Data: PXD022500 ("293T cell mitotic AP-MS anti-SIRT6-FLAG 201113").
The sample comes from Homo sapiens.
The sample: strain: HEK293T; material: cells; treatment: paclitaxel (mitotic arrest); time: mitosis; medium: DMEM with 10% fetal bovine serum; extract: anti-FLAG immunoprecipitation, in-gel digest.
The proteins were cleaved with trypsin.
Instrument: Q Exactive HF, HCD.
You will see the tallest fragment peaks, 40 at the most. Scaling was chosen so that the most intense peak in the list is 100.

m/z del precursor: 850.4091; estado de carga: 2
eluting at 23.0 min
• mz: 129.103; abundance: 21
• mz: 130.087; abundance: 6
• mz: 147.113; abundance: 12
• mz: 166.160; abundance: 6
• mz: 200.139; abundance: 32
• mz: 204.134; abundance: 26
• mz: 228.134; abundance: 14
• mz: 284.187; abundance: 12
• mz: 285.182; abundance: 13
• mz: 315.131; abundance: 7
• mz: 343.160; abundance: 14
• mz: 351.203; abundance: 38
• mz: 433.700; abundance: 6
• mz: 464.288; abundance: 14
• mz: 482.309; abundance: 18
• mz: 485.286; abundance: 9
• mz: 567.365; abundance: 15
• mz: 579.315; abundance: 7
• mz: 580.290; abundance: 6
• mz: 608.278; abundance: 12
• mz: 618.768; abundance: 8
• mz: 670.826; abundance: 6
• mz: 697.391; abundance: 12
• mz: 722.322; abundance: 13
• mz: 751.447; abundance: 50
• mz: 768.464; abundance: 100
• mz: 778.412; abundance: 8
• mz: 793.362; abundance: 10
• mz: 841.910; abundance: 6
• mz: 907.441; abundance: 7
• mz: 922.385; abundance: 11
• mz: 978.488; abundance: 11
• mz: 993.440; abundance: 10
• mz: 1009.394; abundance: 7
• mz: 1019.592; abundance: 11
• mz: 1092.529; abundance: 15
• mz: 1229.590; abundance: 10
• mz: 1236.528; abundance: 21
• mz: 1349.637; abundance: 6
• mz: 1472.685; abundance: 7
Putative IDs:
1. [+57.0215]-AVDQHNAEAQDIFGK [0.70]
2. something unlisted [0.30]
Neutral mass: 1698.804 Da
Peak identities:
147.11	y1
204.13	y2
351.20	y3
464.29	y4
579.32	y5
778.41	y7
907.44	y8
978.49	y9
1092.53	y10
1229.59	y11
1472.69	y13
228.13	b2
343.16	b3
608.28	b5
722.32	b6
793.36	b7
993.44	b9
1236.53	b11
618.77	b11++
129.10	y1-H2O
130.09	y1-NH3
200.14	a2
315.13	internal-NAE